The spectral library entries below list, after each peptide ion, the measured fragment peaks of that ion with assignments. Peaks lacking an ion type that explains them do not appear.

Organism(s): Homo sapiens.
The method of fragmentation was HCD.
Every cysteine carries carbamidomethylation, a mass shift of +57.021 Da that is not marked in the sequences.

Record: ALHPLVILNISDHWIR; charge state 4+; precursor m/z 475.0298
183.113 58 internal IS-H2O
183.150 146 internal PL-CO
199.180 148 internal IL-CO
200.139 374 internal LN-CO
201.124 57 internal IS
211.145 62 internal PL
223.156 28 internal LH-CO
227.176 50 internal IL
228.134 316 internal LN
235.118 26 internal HP
251.150 66 internal LH
288.202 132 y2+
304.177 76 b3-H2O+
306.174 70 y4++
310.214 50 internal PLV
322.187 535 b3+
341.219 37 internal ILN
348.200 35 internal LHP
363.686 53 y5++
398.200 36 y6-H2O++
407.203 261 y6++
419.239 43 b4+
463.745 272 y7++
504.329 65 a5+
512.253 134 y8-NH3++
520.767 458 y8++
532.324 517 b5+
568.794 61 y9-NH3++
577.309 503 y9++
603.400 150 a6+
611.343 440 y4+
631.393 999 b6+
633.849 136 y10++
726.366 183 y5+
744.478 509 b7+
795.390 60 y6-H2O+
813.398 904 y6+
857.559 37 b8+
926.477 260 y7+
1040.532 161 y8+
P(correct): 0.99

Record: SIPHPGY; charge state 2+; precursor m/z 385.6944
110.071 57 imm H
127.087 11 internal PG-CO
136.076 48 imm Y
155.081 84 internal PG
173.128 999 a2+
182.081 18 y1+
201.123 74 b2+
207.124 45 internal PH-CO
235.119 550 internal PH
239.102 25 y2+
336.155 457 y3+
389.193 14 internal PHPG
455.202 21 y4-H2O+
473.214 12 y4+
570.266 71 y5+
P(correct): 0.98

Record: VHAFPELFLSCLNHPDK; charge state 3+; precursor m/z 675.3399
199.108 103 internal PE-CO
201.123 99 internal LS
209.140 116 a2+
227.103 217 internal PE
237.135 502 b2+
308.171 257 b3+
340.187 125 internal PEL
359.193 258 y3+
455.241 195 b4+
485.724 147 y8++
487.254 77 internal FPEL
496.253 114 y4+
542.266 123 y9++
610.297 166 y5+
615.805 77 y10++
642.315 226 b11-H2O++
672.345 79 y11++
681.337 275 b6+
723.376 156 y6+
776.386 118 y13-H2O++
785.389 414 y13++
794.419 631 b7+
858.924 88 y14++
859.428 142 y14++ isotope
883.407 259 y7+
894.437 91 y15++
913.487 98 a8+
941.487 441 b8+
953.413 85 y8-NH3+
970.440 999 y8+
1083.526 423 y9+
1230.594 252 y10+
P(correct): 0.99

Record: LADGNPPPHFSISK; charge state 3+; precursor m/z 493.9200
110.071 187 imm H
120.081 72 imm F
129.102 460 y1-H2O+
130.086 115 y1-NH3+
147.112 208 y1+
157.133 952 a2+
173.055 88 internal DG
185.128 357 b2+
187.071 96 internal AD
201.123 90 internal SI
216.134 98 y2-H2O+
234.143 119 y2+
235.117 99 internal PH
287.097 107 internal DGN
300.154 61 b3+
359.696 200 y6++
408.223 259 y7++
434.259 97 y4+
456.747 368 y8++
505.275 999 y9++
576.291 60 internal PPPHF
581.325 73 y5+
581.794 69 y11-H2O++
718.381 119 y6+
815.439 486 y7+
894.487 77 y8-H2O+
912.488 580 y8+
1009.537 580 y9+
P(correct): 0.90

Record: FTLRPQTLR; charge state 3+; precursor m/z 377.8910
120.081 714 imm F
157.108 13 y1-H2O+
158.093 30 y1-NH3+
175.118 111 y1+
187.143 51 internal TL-CO
197.128 13 internal TL-H2O
215.139 11 internal TL
221.128 114 a2+
231.113 10 b2-H2O+
249.123 15 b2+
270.191 17 y2-H2O+
307.684 37 y5++
371.240 32 y3-H2O+
385.734 91 y6++
389.252 17 y3+
433.764 37 y7-NH3++
442.276 660 y7++
483.794 56 y8-H2O++
492.800 999 y8++
596.348 27 y5-H2O+
614.360 275 y5+
753.438 35 y6-NH3+
P(correct): 0.99